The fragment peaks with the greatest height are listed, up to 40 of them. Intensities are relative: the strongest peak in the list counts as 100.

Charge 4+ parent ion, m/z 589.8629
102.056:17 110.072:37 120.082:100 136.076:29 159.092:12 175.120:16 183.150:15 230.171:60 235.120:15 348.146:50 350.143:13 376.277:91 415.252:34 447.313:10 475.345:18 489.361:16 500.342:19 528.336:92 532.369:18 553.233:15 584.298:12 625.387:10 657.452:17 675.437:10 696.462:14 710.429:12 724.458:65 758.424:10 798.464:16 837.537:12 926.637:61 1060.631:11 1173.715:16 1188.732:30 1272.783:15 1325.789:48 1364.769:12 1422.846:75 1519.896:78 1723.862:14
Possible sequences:
#1 (tmt)-ANLPVIPPHFDLRPIAK(tmt), 99%
Chemical formula: C106[13C]8H184N26[15N]2O25; Share of listed intensity explained: 72%; Cleavages seen: 12 of 16; Protein's organism: Cupriavidus necator; Measured neutral mass: 2355.422 Da
Marked peaks: 110.07 imm H, 120.08 imm F, 230.17 tag ion, 235.12 int PH, 376.28 y1, 415.25 b2, 447.31 y2, 500.34 a3, 528.34 b3, 625.39 b4, 657.45 y4, 696.46 a5, 724.46 b5, 837.54 b6, 926.64 y6, 1188.73 y8, 1325.79 y9, 1422.85 y10, 1519.90 y11

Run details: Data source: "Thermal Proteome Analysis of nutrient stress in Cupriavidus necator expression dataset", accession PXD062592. organism=Cupriavidus necator H16. The sample: strain: H16; material: cells. The digestion used trypsin. Mass spectrometer used: Q Exactive. The software merged each recognised isotope cluster into one peak at charge 1.